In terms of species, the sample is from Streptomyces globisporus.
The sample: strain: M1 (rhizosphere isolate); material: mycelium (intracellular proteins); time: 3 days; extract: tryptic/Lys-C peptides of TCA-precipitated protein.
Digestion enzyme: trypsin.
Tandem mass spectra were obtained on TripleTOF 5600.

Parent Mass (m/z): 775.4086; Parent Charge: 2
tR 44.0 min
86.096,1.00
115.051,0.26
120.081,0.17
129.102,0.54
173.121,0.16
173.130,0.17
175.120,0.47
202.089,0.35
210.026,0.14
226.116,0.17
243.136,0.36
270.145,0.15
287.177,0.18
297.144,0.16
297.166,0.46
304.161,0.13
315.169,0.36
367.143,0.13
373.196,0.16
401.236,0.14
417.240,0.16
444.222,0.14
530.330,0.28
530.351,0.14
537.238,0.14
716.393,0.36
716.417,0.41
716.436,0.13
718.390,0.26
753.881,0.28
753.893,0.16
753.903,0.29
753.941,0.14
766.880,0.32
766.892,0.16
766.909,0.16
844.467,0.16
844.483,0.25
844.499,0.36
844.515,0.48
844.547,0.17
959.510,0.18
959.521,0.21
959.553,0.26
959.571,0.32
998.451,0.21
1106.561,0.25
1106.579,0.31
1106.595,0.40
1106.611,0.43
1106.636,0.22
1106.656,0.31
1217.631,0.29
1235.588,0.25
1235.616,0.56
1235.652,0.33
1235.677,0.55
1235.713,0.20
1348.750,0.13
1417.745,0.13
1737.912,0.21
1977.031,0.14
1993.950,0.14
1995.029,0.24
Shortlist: {"(+43.01)-ASIEFDKWLIER": "90%"}
Chemical formula: C71H108N18O21
Theoretical neutral mass: 1548.7936 Da
Intensity explained: 34%
Bond coverage: 11 of 11
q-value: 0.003
Peak identities:
86.096,1.00 = imm(L/I)
115.051,0.26 = b1
120.081,0.17 = imm(F)
129.102,0.54 = n/a
173.121,0.16 = n/a
173.130,0.17 = n/a
175.120,0.47 = y1
202.089,0.35 = n/a
210.026,0.14 = n/a
226.116,0.17 = n/a
243.136,0.36 = n/a
270.145,0.15 = n/a
287.177,0.18 = a3
297.144,0.16 = n/a
297.166,0.46 = n/a
304.161,0.13 = y2
315.169,0.36 = b3
367.143,0.13 = n/a
373.196,0.16 = n/a
401.236,0.14 = n/a
417.240,0.16 = y3
444.222,0.14 = n/a
530.330,0.28 = y4
530.351,0.14 = n/a
537.238,0.14 = n/a
716.393,0.36 = n/a
716.417,0.41 = y5
716.436,0.13 = n/a
718.390,0.26 = y11++
753.881,0.28 = n/a
753.893,0.16 = n/a
753.903,0.29 = n/a
753.941,0.14 = n/a
766.880,0.32 = n/a
766.892,0.16 = precursor-NH3++
766.909,0.16 = n/a
844.467,0.16 = n/a
844.483,0.25 = n/a
844.499,0.36 = y6
844.515,0.48 = n/a
844.547,0.17 = n/a
959.510,0.18 = n/a
959.521,0.21 = y7
959.553,0.26 = n/a
959.571,0.32 = n/a
998.451,0.21 = n/a
1106.561,0.25 = n/a
1106.579,0.31 = n/a
1106.595,0.40 = y8
1106.611,0.43 = n/a
1106.636,0.22 = n/a
1106.656,0.31 = n/a
1217.631,0.29 = y9-H2O
1235.588,0.25 = n/a
1235.616,0.56 = n/a
1235.652,0.33 = y9
1235.677,0.55 = n/a
1235.713,0.20 = n/a
1348.750,0.13 = y10
1417.745,0.13 = y11-H2O
1737.912,0.21 = n/a
1977.031,0.14 = n/a
1993.950,0.14 = n/a
1995.029,0.24 = n/a